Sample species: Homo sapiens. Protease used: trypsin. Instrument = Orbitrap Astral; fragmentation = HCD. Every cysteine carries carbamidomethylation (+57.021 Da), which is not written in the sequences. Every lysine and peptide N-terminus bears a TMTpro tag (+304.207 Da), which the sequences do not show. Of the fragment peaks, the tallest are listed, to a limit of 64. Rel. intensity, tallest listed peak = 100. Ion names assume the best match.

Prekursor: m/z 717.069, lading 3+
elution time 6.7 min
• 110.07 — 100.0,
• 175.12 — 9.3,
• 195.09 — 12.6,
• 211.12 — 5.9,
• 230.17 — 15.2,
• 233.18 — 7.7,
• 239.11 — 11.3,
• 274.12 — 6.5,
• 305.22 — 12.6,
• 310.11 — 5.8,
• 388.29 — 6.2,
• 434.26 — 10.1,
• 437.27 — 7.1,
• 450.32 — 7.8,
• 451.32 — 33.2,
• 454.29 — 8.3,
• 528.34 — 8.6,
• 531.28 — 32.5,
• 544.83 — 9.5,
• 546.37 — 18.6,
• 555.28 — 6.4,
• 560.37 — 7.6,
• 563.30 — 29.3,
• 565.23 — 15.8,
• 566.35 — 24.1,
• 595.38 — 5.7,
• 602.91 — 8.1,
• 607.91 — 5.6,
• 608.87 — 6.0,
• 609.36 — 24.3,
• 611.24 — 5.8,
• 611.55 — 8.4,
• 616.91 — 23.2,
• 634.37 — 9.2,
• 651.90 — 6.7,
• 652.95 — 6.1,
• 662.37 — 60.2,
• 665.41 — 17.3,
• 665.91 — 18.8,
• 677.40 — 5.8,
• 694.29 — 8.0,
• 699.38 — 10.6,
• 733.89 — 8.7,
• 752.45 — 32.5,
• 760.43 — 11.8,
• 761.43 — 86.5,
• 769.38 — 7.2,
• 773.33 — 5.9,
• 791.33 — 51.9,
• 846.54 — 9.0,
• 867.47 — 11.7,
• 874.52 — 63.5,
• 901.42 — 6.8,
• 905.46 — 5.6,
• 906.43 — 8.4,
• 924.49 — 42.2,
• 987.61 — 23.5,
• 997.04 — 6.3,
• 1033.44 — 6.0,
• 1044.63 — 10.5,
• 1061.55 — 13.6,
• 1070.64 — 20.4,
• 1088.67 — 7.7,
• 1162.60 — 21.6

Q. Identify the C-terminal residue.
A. K = lysine.

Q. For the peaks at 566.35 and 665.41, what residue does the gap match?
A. Delta = 99.06; match: valine (V) (residue mass 99.07).

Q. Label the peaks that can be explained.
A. y1 +K 451.32 | y2 +D 566.35 | y3 +V 665.41 | y4 +S 752.45 | y5 +D 867.47 | y6 +G 924.49 | y7 +H 1061.55 | y7^2+ 531.28 | y8 +T 1162.60 | b1 +E 434.26 | b2 +E 563.30 | b3 +V 662.37 | b4 +V 761.43 | b5 +L 874.52 | b6 +L 987.61 | b7 +T 1088.67 | b10^2+ +HGD 699.38 | b7-18 1070.64 | b11-18^2+ 733.89 | a3 634.37 | internal HG 195.09 | internal TH-28 211.12 | internal TH 239.11 | internal HGD 310.11 | H immonium 110.07 | cleaved tag 305.22

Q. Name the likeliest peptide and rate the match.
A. EEVVLLTHGDSVDK (0.99)